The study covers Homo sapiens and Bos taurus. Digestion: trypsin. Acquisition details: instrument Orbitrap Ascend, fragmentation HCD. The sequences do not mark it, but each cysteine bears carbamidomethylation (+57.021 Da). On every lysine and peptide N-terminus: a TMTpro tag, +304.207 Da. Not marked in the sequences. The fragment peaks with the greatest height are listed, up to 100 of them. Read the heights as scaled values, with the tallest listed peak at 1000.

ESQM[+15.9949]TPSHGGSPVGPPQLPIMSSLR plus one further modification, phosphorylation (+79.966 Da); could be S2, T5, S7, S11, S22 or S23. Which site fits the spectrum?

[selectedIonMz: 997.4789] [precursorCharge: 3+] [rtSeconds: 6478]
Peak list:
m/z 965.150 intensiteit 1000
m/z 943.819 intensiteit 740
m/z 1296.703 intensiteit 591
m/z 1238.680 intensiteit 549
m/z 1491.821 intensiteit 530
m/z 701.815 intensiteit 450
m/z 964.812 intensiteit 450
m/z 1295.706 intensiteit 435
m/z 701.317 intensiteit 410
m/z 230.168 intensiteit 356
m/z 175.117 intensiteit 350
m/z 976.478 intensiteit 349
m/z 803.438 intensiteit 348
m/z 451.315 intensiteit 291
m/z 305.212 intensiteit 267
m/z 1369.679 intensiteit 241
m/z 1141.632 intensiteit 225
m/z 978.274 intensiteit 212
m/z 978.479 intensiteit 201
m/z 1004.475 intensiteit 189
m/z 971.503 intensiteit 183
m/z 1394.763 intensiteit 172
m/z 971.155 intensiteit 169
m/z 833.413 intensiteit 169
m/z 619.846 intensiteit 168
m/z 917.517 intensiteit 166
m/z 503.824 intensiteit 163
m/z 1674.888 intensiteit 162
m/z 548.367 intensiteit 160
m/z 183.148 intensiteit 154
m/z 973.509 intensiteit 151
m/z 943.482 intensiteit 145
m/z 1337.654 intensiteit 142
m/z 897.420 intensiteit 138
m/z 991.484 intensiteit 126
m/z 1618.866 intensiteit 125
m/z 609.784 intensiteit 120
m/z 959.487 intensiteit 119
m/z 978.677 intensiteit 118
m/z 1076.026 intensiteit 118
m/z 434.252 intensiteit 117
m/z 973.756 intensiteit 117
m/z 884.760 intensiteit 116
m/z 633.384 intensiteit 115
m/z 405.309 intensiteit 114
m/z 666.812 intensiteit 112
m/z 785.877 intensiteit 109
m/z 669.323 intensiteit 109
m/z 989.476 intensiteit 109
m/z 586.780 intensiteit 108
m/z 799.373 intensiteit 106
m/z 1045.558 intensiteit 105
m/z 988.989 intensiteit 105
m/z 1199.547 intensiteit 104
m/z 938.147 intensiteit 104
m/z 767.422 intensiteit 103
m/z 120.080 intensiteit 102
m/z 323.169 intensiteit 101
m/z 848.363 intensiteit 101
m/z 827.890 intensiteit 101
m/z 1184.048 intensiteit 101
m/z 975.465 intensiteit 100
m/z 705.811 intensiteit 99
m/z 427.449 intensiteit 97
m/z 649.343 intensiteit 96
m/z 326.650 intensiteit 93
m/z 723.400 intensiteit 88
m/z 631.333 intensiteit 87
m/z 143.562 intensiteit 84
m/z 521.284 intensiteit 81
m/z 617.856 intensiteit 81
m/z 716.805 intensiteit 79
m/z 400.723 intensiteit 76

The modification lies on S11, hence ESQM[+15.9949]TPSHGGS[+79.9663]PVGPPQLPIMSSLR. S11 accounts for b8 2+ at 609.784 and b10 2+ at 666.812, which S7 cannot do. The observation of b8 2+ at 609.784, b10 2+ at 666.812 and b5 at 897.420 is consistent with S11 and inconsistent with T5. Compatible with b8 2+ at 609.784, b10 2+ at 666.812 and b5 at 897.420: S11. Not compatible: S2.

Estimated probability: 99%
Assigned peaks:
| m/z | ion |
|---|---|
| 175.117 | y1 |
| 305.212 | intact tag |
| 323.169 | int. PPQ |
| 434.252 | b1 |
| 521.284 | b2 |
| 609.784 | b8 2+ |
| 619.846 | y11 2+ |
| 631.333 | b3-H2O |
| 649.343 | b3 |
| 666.812 | b10 2+ |
| 701.317 | b11-H3PO4 2+ |
| 701.815 | b11-H3PO4 2+ iso1 |
| 799.373 | b13-H3PO4 2+ |
| 803.438 | y7 |
| 827.890 | b14-H3PO4 2+ |
| 848.363 | b13 2+ |
| 897.420 | b5 |
| 964.812 | p-H3PO4 3+ |
| 965.150 | p-H3PO4 3+ iso1 |
| 991.484 | p-H2O 3+ |
| 1141.632 | y10 |
| 1238.680 | y11 |
| 1295.706 | y12 |
| 1296.703 | y12 iso1 |
| 1394.763 | y13 |
| 1491.821 | y14 |
| 1674.888 | y17-H3PO4 |